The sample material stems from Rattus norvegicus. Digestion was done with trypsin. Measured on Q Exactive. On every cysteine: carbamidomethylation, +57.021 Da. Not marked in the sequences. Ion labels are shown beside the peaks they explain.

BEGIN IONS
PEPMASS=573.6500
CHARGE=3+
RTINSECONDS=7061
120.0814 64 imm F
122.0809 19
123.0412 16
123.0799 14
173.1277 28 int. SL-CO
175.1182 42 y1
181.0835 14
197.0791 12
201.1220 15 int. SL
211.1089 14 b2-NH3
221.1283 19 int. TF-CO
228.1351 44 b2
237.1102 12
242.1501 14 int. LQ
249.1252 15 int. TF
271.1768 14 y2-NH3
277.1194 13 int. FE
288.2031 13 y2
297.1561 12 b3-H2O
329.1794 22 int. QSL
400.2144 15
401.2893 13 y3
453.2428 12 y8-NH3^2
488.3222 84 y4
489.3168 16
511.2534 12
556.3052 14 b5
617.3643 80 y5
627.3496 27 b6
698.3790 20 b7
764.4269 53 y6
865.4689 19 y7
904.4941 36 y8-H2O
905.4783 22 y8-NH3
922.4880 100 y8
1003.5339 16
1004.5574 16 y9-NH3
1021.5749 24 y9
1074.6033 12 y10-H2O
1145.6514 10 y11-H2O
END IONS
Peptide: VQSLQAAVGTFESILR - 99%
Molecular formula: C76H127N21O24 | Calculated mass: 1717.9363 Da | Precursor error: -4.7 ppm | Backbone bonds with an ion: 12 of 15 | Source protein: Cytoskeleton-associated protein 4 (Ckap4, D3ZH41) | Protein positions: 141-156 | Neutral mass: 1717.928 Da